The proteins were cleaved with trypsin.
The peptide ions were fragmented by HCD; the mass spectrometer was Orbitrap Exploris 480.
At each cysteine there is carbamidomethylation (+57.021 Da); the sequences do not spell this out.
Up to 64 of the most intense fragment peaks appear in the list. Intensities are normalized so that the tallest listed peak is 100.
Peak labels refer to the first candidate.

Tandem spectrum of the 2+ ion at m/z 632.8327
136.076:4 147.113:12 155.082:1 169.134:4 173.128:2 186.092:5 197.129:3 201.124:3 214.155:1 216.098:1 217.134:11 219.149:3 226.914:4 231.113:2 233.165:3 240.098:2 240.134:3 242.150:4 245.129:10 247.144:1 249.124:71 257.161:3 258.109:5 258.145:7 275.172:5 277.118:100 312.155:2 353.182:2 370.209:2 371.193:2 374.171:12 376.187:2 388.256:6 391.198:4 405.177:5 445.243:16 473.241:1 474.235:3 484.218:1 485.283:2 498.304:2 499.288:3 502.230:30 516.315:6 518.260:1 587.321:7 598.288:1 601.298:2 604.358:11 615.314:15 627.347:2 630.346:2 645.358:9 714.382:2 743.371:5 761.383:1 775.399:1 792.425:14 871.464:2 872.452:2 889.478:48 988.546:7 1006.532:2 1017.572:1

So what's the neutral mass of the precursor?
1263.651 Da, the result of (m/z minus 1.00728) times 2.

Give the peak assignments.
b2+ at 277.118 | a2+ at 249.124 | y7+ at 889.478 | internal-PFEQ at 502.230 | y7++ at 445.243 | internal-PFEQI at 615.314 | y6+ at 792.425 | y1+ at 147.113 | internal-PFE at 374.171 | internal-PF-CO at 217.134 | internal-PF at 245.129 | y5+ at 645.358 | y8+ at 988.546 | y2-NH3+ at 258.145 | y3+ at 388.256 | y4+ at 516.315 | y2+ at 275.172 | internal-PFEQIQ at 743.371 | internal-FEQ at 405.177 | internal-EQ at 258.109 | internal-QI at 242.150 | internal-VP-CO at 169.134 | y2-H2O+ at 257.161 | y4-NH3+ at 499.288 | internal-VP at 197.129 | y7-NH3+ at 872.452 | internal-EQI-H2O at 353.182 | y4-H2O+ at 498.304 | y5-H2O+ at 627.347 | b3+ at 376.187 | internal-EQI at 371.193 | y7-H2O+ at 871.464 | internal-QIQ at 370.209 | internal-EQ-H2O at 240.098 | b4+ at 473.241 | internal-FEQI at 518.260 | y6-NH3+ at 775.399 | internal-QI-CO at 214.155

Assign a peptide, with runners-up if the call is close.
1. FEVPFEQIQK, firm

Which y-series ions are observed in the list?
y1, y2, y3, y4, y5, y6, y7 and y8.

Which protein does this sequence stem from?
Synaptotagmin (Q25393), residues 355 to 364 (not unique: other genes encoding it, 2).